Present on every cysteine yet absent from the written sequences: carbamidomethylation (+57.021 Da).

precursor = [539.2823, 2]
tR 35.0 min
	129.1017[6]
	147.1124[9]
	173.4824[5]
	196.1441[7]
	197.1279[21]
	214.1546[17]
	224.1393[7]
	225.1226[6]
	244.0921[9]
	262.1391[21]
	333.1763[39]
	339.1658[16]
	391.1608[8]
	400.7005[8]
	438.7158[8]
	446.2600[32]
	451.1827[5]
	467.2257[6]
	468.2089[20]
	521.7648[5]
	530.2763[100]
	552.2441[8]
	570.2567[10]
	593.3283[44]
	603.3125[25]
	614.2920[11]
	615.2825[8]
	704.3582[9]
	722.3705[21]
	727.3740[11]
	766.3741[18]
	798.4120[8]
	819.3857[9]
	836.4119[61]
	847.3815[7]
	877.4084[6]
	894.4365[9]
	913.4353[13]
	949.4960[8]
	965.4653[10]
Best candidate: QLNEFLADK (99%)
Modifications: none | Calculated monoisotopic mass: 1076.5502 Da | Bond coverage: 8 of 8 | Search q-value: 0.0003 | Taxon: Schizosaccharomyces japonicus | Measured neutral mass: 1076.550 Da | Order taken from the database: none
Fragment matches: 129.10 is y1-H2O; 147.11 is y1; 214.15 is a2; 224.14 is b2-H2O; 225.12 is b2-NH3; 244.09 is internal NE; 262.14 is y2; 333.18 is y3; 339.17 is b3-NH3; 391.16 is internal NEF; 446.26 is y4; 467.23 is b4-H2O; 468.21 is b4-NH3; 530.28 is parent-H2O²⁺; 593.33 is y5; 614.29 is b5-H2O; 704.36 is y6-H2O; 722.37 is y6; 727.37 is b6-H2O; 798.41 is b7-H2O; 819.39 is y7-NH3; 836.41 is y7; 913.44 is b8-H2O; 949.50 is y8

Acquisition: Material from Schizosaccharomyces japonicus was analysed. Sample conditions: material: vegetative cells; genotype: Pab2-TurboID fusion; treatment: bait: Pab2-TurboID proximity labeling; extract: streptavidin enrichment of biotinylated proteins. The protein sample was treated with trypsin for digestion. Fragmentation: HCD; instrument: Orbitrap Fusion.